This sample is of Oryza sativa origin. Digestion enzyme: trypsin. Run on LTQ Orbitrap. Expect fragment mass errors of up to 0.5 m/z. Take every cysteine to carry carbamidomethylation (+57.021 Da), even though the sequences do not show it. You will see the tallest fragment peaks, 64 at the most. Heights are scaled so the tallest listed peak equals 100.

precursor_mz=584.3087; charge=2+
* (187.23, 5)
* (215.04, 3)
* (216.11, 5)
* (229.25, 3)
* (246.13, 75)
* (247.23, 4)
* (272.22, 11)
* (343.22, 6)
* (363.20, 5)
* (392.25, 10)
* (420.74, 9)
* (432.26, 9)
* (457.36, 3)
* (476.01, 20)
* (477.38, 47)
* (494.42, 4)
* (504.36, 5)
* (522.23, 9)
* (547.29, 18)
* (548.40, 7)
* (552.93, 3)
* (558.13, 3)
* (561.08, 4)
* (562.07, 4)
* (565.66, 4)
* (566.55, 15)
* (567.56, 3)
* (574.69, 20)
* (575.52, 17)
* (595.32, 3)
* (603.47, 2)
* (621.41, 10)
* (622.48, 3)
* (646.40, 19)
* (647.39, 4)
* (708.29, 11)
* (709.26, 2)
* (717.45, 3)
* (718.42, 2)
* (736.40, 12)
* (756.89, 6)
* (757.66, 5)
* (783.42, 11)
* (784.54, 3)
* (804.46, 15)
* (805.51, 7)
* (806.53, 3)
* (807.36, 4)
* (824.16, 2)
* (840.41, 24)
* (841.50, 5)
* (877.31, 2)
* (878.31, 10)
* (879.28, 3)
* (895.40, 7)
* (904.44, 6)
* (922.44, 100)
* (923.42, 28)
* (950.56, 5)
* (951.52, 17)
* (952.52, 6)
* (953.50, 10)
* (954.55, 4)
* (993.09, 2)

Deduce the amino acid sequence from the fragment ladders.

The precursor has m/z 584.3087 and charge 2+, which gives a neutral mass of 1166.603 Da.

Starting from water plus a proton (19.018), the y series reads from the C-terminus:
y2 246.13: +227.11 = a gap that could be A + R, or K/Q + V, or L/I + N
y(n) 432.26: +186.13 = a gap that could be W, or A + D, or E + G, or S + V
y(n) 547.29: +115.03 = D
y(n) 646.40: +99.11 = V
y(n) 783.42: +137.02 = H
y(n) 840.41: +56.99 = G
y(n) 953.50: +113.09 = L/I
The gap from the last y ion to the whole peptide (MH+) is 214.11, which corresponds to a gap that could be D + V, or L/I + T

b series read N-terminus first; origin at a proton (1.007):
b(n) 522.23: +521.22 = unidentified residues
b(n) 621.41: +99.18 = V
b(n) 736.40: +114.99 = D
b(n) 807.36: +70.96 = A
b(n) 922.44: +115.08 = D
Whole peptide (MH+, less water) minus the last b ion: 227.16 = a gap that could be A + R, or K/Q + V, or L/I + N

These singly charged ions give only part of the sequence: <gap 214.11>LGHVDAD<gap 227.11>. Read L as L or I.

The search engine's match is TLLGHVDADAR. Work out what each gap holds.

Gap 214.11 -> TL (214.132)
Gap 227.11 -> AR (227.138)
Whole peptide: calculated 1166.604 Da, measured 1166.603.

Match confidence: 0.99
Annotated peaks:
922.44 → b(9)
246.13 → y(2)
477.38 → y(9)^2+
923.42 → b(9) iso1
840.41 → y(8)
646.40 → y(6)
547.29 → y(5)
736.40 → b(7)
783.42 → y(7)
392.25 → y(7)^2+
621.41 → b(6)
953.50 → y(9)
420.74 → y(8)^2+
522.23 → b(5)
432.26 → y(4)
548.40 → y(5) iso1
343.22 → y(3)-H2O
904.44 → b(9)-H2O
187.23 → a(2)
504.36 → b(5)-H2O
841.50 → y(8) iso1
647.39 → y(6) iso1
954.55 → y(9) iso1
807.36 → b(8)
622.48 → b(6) iso1
784.54 → y(7) iso1
603.47 → b(6)-H2O